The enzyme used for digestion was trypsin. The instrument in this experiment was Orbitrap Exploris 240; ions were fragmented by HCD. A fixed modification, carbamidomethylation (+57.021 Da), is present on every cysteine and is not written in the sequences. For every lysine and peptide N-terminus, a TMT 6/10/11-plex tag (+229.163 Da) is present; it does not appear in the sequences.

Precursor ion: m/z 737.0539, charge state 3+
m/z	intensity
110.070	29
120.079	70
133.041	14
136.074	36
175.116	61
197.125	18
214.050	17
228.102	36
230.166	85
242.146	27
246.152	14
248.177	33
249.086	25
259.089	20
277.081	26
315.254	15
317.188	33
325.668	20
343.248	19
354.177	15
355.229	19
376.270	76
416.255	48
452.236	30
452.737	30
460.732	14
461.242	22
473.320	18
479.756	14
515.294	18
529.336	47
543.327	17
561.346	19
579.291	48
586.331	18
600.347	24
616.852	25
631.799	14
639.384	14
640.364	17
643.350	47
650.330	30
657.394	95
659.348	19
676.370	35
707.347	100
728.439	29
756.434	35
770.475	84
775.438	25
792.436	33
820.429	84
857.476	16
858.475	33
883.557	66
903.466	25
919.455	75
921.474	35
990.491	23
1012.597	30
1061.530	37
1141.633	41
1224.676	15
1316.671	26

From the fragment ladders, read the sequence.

A precursor at m/z 737.0539 with charge 3+ means a neutral mass of 2208.140 Da.

y series read C-terminus first; origin at water plus a proton (19.018):
y1 175.116: +156.098 = R
y2 246.152: +71.036 = A
y3 317.188: +71.036 = A
y4 416.255: +99.067 = V
y5 529.336: +113.081 = L/I
y6 657.394: +128.058 = Q
y7 770.475: +113.081 = L/I
y8 883.557: +113.082 = L/I
y9 1012.597: +129.040 = E
y10 1141.633: +129.036 = E
The whole peptide (MH+) lies 1067.51 above the last y ion, matching a gap of unknown composition

With a proton (1.007) as the starting point, the b ladder from the N-terminus reads:
b 579.291: +578.284 = a gap of unknown composition
b 650.330: +71.039 = A
b 707.347: +57.017 = G
b 820.429: +113.082 = L/I
b 921.474: +101.045 = T

From b 921.474, y 1141.633 and the neutral mass: 147.05 = M(+15.99)

These singly charged ions give only part of the sequence: [gap 578.284]AGLTM[Oxidation]EELLQLVAAR. Each L may be isoleucine.

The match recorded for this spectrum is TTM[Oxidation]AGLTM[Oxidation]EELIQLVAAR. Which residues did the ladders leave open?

[TMT6plex]-TTM[Oxidation] accounts for the 578.284 gap (calc. 578.294).
Peptide mass: 2208.170 Da (calculated).

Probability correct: 99%
What each peak is:
- b_5, 707.347
- y_6, 657.394
- intact tag, 230.166
- b_6, 820.429
- y_7, 770.475
- y_8, 883.557
- y_1, 175.116
- y_4, 416.255
- b_3, 579.291
- b_5-64, 643.350
- y_5, 529.336
- y_10, 1141.633
- b_7, 921.474
- b_6-64, 756.434
- a_6, 792.436
- y_3, 317.188
- y_9, 1012.597
- b_4, 650.330
- internal-AGL, 242.146
- b_7-18, 903.466
- internal-LIQ, 355.229
- b_4-64, 586.331
- b_3-64, 515.294
- y_6-17, 640.364
- b_7-64, 857.476
- y_11-64, 1224.676
- y_2, 246.152